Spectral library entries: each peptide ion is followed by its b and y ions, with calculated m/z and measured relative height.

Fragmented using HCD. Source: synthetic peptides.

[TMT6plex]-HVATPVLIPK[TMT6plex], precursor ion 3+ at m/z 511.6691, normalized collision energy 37
233.652	1	b2++
237.168	14	y2++
269.171	2	b3++
319.695	5	b4++
367.229	9	b1
368.221	6	b5++
376.276	22	y1
417.755	7	b6++
466.298	7	b2
473.328	100	y2
537.335	10	b3
586.413	6	y3
638.382	21	b4
699.497	2	y4
834.503	15	b6
947.588	6	b7

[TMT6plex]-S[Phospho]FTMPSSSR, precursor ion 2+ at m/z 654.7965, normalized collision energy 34
175.119	68	y1
262.151	14	y2
349.183	9	y3
397.169	43	b1
436.215	6	y4
533.268	100	y5
645.285	8	b3
664.308	35	y6
765.356	31	y7
776.325	19	b4
912.424	43	y8

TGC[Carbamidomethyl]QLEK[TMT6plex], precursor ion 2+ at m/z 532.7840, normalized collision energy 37
159.076	11	b2
319.107	20	b3
376.276	62	y1
447.166	8	b4
453.749	3	y5++
505.318	100	y2
560.250	2	b5
618.402	76	y3
746.461	29	y4
906.492	3	y5

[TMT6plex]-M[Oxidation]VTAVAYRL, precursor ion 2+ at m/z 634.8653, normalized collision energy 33
132.102	7	y1
288.203	11	y2
377.206	62	b1
451.266	8	y3
476.274	23	b2
522.303	11	y4
569.318	79	b8++
577.322	17	b3
621.372	13	y5
648.359	35	b4
692.409	51	y6
747.427	100	b5
793.457	57	y7
818.464	66	b6
892.525	66	y8
981.528	15	b7

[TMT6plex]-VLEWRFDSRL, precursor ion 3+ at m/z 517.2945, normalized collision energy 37
132.102	5	y1
288.203	2	y2
329.239	27	b1
375.235	83	y3
397.219	1	y6++
442.323	34	b2
457.276	14	b5++
490.262	86	y4
530.811	2	b6++
554.780	6	y8++
571.365	89	b3
588.324	100	b7++
611.322	4	y9++
631.840	10	b8++
637.330	19	y5
757.445	4	b4

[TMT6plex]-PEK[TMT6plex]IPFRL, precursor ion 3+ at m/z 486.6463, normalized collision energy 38
132.102	5	y1
288.203	3	y2
407.265	69	b3++
435.271	4	y3
456.266	13	b2
463.807	100	b4++
501.837	12	y6++
512.334	6	b5++
532.324	23	y4
566.358	3	y7++
585.868	45	b6++
645.408	5	y5

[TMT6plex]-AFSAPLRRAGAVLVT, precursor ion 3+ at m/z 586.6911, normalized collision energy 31
120.066	100	y1
219.134	100	y2
301.207	25	b1
486.795	25	b7++
564.846	38	b8++
606.345	25	b4
713.928	38	b12++
729.433	25	y14++
770.470	100	b13++
820.004	25	b14++

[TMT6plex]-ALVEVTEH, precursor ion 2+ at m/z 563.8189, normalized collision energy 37
156.077	100	y1
285.119	9	y2
301.207	12	b1
386.167	8	y3
414.291	23	b2
485.235	2	y4
513.360	27	b3
642.402	65	b4
741.471	24	b5
842.518	15	b6
971.561	12	b7

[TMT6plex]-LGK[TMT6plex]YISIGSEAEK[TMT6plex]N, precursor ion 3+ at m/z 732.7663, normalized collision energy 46
133.061	4	y1
343.254	63	b1
379.270	57	b3++
400.276	23	b2
460.802	100	b4++
490.319	61	y2
517.344	57	b5++
560.860	74	b6++
617.402	11	b7++
619.361	24	y3
645.913	23	b8++
689.429	15	b9++
690.398	30	y4
753.950	21	b10++
757.534	29	b3
789.469	4	b11++
819.441	6	y5
906.473	8	y6
920.597	23	b4
963.494	23	y7
1033.681	9	b5
1120.713	9	b6
1163.611	14	y9

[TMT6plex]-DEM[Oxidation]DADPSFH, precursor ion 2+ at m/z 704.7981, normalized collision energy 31
156.077	100	y1
303.145	26	y2
345.197	7	b1
390.177	6	y3
474.240	4	b2
487.230	88	y4
602.257	1	y5
621.275	2	b3
673.294	50	y6
736.302	11	b4
807.339	5	b5
922.366	68	b6
1106.451	7	b8
1253.519	8	b9

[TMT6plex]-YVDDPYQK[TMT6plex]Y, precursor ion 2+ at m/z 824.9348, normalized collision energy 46
182.081	2	y1
393.234	100	b1
492.302	23	b2
539.339	28	y2
607.329	69	b3
667.398	16	y3
722.356	96	b4
819.409	6	b5
830.461	7	y4
927.514	23	y5
982.472	5	b6